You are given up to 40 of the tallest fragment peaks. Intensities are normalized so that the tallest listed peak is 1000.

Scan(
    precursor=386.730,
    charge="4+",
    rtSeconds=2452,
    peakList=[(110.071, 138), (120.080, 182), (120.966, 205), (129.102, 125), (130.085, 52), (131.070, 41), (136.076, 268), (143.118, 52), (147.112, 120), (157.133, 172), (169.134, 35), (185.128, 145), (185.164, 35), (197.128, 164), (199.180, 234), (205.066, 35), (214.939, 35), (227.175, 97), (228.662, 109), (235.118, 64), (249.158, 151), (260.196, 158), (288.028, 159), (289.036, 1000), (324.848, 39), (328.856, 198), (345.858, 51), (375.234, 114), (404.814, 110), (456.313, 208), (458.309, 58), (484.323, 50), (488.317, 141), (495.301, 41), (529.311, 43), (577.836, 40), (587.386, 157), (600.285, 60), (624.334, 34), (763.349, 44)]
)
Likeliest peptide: LIYPHVEHVPVLK (confidence 99%)
Mods: none | Calculated monoisotopic mass: 1542.8922 Da | Backbone bonds with an ion: 6 of 12 | Neutral mass: 1542.891 Da
Annotated peaks:
136.076	immonium Y
199.180	a2
456.313	y4
260.196	y2
110.071	immonium H
129.102	y1-18
147.112	y1
228.662	y4^2
227.175	b2
600.285	int(PHVEH)
130.085	y1-17
529.311	y9^2
577.836	y10^2

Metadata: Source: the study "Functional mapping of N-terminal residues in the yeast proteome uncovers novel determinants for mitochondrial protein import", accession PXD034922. Species sampled: Saccharomyces cerevisiae. Experimental condition: strain: BY4741; material: cells; genotype: NAT3-protein A tagged; treatment: bait Nat3p (NatB); extract: IgG affinity purification of translating ribosomes (sel-TRAP). Proteins were cut into peptides with trypsin. Spectra were recorded on Q Exactive using HCD fragmentation.